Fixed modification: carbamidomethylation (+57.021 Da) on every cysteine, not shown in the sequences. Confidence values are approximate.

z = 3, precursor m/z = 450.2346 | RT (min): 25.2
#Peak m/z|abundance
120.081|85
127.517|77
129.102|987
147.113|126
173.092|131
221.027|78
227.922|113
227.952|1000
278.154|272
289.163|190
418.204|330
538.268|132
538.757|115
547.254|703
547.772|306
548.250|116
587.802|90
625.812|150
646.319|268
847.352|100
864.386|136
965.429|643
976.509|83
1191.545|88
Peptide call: VGVKTW[Dioxidation]VEENR, 90%
Calculated monoisotopic mass: 1347.6783 Da; Matched intensity: 58%; Backbone bonds with an ion: 7 of 10; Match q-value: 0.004; Order not fixed by the main ion series: V1-K4
Fragment assignments:
- 129.102: a2
- 289.163: y2
- 418.204: y3
- 538.268: y8-H2O²⁺
- 538.757: y8-NH3²⁺
- 547.254: y4
- 587.802: b10²⁺
- 646.319: y5
- 847.352: y6-NH3
- 864.386: y6
- 965.429: y7

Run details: Organisms in this study: Mus musculus and Heterocephalus glaber. The study asks how naked mole-rat hearts handle glycogen under anoxia and whether amylase protein is present in naked mole-rat and mouse organs. Heart, liver and brain homogenates from both species were separated by SDS-PAGE, and bands in the expected amylase size ranges were excised and analysed by proteomics to verify amylase. enzyme=trypsin. Setup: Orbitrap Exploris 480, HCD.